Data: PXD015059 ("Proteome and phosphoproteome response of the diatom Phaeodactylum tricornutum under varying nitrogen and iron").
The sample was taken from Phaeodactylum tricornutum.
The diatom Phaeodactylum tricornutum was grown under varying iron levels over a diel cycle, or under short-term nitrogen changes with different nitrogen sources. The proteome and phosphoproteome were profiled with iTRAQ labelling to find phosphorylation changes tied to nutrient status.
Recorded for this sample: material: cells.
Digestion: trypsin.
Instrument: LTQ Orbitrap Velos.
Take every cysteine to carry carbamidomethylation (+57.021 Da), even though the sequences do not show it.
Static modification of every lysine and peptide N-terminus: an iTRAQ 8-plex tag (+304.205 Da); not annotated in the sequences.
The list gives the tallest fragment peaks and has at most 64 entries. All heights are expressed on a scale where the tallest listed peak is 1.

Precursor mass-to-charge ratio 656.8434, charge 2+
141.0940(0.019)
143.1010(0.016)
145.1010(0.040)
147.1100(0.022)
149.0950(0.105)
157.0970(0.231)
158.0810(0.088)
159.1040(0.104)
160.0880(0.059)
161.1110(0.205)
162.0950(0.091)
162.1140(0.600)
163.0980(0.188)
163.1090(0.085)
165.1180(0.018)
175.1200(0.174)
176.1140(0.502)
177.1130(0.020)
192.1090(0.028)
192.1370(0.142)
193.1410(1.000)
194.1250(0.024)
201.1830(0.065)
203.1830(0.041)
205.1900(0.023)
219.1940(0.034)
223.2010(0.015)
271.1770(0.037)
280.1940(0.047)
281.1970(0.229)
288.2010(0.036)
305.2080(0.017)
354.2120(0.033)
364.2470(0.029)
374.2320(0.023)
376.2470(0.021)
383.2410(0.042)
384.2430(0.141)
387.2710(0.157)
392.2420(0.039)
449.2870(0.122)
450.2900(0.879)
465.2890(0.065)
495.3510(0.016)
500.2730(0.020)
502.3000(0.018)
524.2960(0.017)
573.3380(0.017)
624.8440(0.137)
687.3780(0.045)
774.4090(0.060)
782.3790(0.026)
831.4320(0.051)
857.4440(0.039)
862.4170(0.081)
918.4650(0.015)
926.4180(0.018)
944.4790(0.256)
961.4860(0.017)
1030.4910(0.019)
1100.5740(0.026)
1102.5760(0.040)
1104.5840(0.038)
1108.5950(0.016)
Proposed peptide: SM[Oxidation]SNADVLR
Match probability: 0.90
Close rivals: none
Modified residues: oxidation on M2 | Formula: C46[13C]7H93N16[15N]O19S | Precursor error: -2.8 ppm | Intensity explained: 13% | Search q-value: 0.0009 | From protein: Uncharacterized protein (PHATRDRAFT_47215, B7G2V7) | Protein positions: 177-185 | Measured neutral mass: 1311.672 Da
What each peak is: y1 (175.1200), y2-NH3 (271.1770), y2 (288.2010), a1 (364.2470), y3 (387.2710), b1 (392.2420), y4 (502.3000), y5 (573.3380), prec-CH4SO 2+ (624.8440), y6 (687.3780), y7 (774.4090), y8-CH4SO (857.4440), b6-CH4SO (862.4170), b6 (926.4180), b7-CH4SO (961.4860)